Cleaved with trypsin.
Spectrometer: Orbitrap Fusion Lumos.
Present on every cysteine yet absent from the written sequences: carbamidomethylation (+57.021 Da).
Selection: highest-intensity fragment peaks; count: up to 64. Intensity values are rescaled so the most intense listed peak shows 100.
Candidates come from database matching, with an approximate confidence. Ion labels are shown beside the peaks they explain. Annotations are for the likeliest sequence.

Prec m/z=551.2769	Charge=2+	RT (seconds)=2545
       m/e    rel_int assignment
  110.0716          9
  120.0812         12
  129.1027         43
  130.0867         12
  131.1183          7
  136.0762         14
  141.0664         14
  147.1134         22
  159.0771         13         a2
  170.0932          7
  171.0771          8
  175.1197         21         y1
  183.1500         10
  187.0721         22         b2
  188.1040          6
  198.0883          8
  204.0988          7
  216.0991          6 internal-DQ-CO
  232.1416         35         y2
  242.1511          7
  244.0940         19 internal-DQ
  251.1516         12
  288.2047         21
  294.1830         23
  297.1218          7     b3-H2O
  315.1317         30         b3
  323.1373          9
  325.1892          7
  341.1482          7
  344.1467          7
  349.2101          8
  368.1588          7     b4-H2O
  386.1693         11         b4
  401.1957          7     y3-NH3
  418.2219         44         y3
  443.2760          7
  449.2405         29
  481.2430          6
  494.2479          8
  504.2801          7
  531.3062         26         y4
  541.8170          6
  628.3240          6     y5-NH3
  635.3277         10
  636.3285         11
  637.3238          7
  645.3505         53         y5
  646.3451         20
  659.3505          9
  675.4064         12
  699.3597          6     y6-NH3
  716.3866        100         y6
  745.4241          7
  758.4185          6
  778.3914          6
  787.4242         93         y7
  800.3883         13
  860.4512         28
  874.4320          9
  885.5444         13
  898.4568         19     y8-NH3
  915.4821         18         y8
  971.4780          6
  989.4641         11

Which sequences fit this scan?
ADQAANLWGR
Est. probability: 0.99
Other possibilities: nothing close

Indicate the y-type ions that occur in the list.
y1, y2, y3, y4, y5, y6, y7 and y8.

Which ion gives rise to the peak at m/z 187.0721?
That peak, m/z 187.0721, is b2: the first 2 residues (AD), charge 1+.

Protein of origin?
Serum amyloid A protein (LOC113933893, A0A6P9FB32), residues 104 to 113 (shared; other genes: 6).